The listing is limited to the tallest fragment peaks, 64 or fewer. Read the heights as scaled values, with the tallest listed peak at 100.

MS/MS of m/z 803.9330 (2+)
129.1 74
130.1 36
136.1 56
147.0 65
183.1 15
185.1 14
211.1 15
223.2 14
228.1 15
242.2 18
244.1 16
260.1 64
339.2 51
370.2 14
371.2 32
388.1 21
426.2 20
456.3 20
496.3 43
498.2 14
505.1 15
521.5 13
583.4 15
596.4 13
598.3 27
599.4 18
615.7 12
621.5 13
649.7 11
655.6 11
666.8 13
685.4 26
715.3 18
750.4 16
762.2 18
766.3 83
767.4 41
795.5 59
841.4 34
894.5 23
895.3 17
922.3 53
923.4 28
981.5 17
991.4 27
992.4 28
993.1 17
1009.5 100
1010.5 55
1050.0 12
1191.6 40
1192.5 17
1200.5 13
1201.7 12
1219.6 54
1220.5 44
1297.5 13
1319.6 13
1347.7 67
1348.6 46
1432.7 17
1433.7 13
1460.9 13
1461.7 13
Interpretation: RSYPFDGVSPLQLK - 0.99
Mods: none; Precursor neutral mass: 1605.851 Da
Fragment assignments: 129.1 is a1, 136.1 is imm Y, 147.0 is y1, 242.2 is y2-H2O, 244.1 is b2, 260.1 is y2, 370.2 is y3-H2O, 388.1 is y3, 598.3 is y5, 685.4 is y6, 766.3 is b6, 767.4 is b6 iso1, 841.4 is y8, 922.3 is b8, 923.4 is b8 iso1, 981.5 is a9, 991.4 is b9-H2O, 992.4 is b9-NH3, 1009.5 is b9, 1010.5 is b9 iso1, 1200.5 is y11, 1201.7 is y11 iso1, 1219.6 is b11, 1220.5 is b11 iso1, 1319.6 is a12, 1347.7 is b12, 1348.6 is b12 iso1, 1432.7 is y13-H2O or a13, 1460.9 is b13, 1461.7 is b13 iso1

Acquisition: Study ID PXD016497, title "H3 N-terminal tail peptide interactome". Biological source: Xenopus laevis. Experimental condition: material: egg extract; extract: biotinylated H3.3 N-terminal tail peptide pull-down, streptavidin beads. The peptides result from digestion with trypsin. Acquisition: HCD on Orbitrap Fusion. MS2 resolution: low (0.5 m/z tolerance).